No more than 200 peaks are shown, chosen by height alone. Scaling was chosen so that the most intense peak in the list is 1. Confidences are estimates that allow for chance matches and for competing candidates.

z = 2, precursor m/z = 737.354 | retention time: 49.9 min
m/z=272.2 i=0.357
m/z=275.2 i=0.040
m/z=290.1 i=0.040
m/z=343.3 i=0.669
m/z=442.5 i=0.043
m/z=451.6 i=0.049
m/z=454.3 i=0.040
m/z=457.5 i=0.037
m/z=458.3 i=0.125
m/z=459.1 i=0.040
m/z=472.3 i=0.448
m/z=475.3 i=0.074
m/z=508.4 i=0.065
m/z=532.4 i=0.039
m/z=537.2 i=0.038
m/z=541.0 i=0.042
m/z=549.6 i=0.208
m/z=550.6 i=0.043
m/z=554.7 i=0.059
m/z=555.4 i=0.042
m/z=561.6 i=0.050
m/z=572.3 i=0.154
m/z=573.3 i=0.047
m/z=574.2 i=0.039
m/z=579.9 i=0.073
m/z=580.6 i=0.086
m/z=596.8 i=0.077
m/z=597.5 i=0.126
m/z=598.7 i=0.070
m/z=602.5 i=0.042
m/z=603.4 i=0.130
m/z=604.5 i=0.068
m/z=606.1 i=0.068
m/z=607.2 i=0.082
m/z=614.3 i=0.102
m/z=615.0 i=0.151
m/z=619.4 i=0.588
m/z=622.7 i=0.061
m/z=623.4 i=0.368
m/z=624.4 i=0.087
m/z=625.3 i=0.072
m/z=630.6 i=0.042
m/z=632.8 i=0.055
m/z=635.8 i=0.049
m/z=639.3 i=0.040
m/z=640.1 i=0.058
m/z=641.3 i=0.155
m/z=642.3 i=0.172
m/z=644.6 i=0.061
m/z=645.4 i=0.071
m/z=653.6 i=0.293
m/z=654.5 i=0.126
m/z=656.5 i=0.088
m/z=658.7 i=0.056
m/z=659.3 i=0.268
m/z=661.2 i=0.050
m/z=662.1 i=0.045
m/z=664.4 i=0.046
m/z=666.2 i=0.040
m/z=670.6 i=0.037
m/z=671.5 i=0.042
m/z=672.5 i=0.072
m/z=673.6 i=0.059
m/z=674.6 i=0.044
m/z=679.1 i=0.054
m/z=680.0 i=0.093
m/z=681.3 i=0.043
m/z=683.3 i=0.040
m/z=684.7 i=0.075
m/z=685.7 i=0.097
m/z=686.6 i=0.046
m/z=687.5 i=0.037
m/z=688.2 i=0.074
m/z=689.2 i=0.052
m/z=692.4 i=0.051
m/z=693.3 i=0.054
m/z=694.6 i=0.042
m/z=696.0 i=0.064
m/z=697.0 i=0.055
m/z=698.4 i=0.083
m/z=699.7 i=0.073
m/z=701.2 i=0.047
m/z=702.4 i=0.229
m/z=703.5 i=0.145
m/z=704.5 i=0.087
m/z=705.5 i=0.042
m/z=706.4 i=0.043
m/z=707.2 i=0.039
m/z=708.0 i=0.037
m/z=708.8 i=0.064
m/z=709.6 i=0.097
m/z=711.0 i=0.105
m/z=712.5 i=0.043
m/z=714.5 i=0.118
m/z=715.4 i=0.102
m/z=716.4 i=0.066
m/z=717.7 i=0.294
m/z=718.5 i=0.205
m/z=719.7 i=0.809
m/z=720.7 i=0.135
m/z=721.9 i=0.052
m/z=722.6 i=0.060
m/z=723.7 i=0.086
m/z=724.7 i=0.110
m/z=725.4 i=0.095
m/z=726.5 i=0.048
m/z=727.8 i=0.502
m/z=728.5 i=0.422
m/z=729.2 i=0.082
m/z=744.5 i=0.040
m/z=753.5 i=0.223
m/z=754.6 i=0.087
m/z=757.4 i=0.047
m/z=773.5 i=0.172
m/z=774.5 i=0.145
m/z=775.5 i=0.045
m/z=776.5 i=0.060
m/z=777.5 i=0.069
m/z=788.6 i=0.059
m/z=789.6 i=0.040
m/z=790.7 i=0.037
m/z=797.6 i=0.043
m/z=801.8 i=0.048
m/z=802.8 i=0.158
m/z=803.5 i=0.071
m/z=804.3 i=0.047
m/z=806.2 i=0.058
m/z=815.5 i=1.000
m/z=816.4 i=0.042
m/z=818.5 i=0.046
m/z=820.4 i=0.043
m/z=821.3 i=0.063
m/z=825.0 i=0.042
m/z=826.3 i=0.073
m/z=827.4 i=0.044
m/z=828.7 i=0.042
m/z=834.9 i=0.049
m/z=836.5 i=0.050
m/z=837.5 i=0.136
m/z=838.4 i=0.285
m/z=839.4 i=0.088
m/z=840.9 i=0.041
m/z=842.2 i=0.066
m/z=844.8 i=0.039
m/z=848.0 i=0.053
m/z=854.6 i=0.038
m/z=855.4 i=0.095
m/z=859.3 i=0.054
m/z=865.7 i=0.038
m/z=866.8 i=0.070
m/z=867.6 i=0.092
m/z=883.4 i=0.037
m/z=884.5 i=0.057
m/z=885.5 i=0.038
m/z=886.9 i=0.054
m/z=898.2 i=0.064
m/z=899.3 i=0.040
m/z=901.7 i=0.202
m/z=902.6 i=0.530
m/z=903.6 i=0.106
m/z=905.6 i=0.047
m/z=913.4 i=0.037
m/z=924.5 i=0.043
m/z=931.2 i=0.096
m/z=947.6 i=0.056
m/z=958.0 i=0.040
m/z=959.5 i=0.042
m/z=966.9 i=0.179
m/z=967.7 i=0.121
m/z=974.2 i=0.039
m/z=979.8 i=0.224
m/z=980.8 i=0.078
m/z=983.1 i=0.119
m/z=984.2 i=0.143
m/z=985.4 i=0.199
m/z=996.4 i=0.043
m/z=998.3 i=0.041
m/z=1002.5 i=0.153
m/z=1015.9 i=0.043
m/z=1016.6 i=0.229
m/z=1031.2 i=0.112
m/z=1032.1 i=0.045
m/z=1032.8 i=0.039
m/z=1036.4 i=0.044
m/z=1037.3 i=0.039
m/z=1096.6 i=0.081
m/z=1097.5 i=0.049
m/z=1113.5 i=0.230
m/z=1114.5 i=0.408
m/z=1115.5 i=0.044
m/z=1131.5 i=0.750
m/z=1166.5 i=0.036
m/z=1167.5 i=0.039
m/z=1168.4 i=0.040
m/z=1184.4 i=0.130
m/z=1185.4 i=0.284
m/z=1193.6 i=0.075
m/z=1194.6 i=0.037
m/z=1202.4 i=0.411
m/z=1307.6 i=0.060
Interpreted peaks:
272.2,y2 +PR
343.3,y3 +A
472.3,y4 +E
619.4,y5 +F
718.5,y6 +V
815.5,y7 +P
902.6,y8 +S
1016.6,y9 +N
1131.5,y10 +D
623.4,y11++ +N
680.0,y12++ +L
458.3,b4
572.3,b5 +N
659.3,b6 +S
855.4,b8 +PV
1002.5,b9 +F
454.3,y4-H2O
884.5,y8-H2O
641.3,b6-H2O
642.3,b6-NH3
838.4,b8-NH3
985.4,b9-NH3
728.5,parent-H2O++
459.1,b4 iso1
573.3,b5 iso1
816.4,y7 iso1
839.4,b8-NH3 iso1
903.6,y8 iso1
Putative IDs:
- DLNDNSPVFEAPR (very strong)
Calculated monoisotopic mass: 1472.6896 Da
Share of listed intensity explained: 34%
Residues whose order the peaks leave open: P12-R13

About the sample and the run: Sample organism: Magallana gigas. Experimental condition: material: gill mitochondria. Digestion was done with trypsin. Spectra were acquired by CID fragmentation. Fragment masses are of low resolution, good to about 0.5 m/z.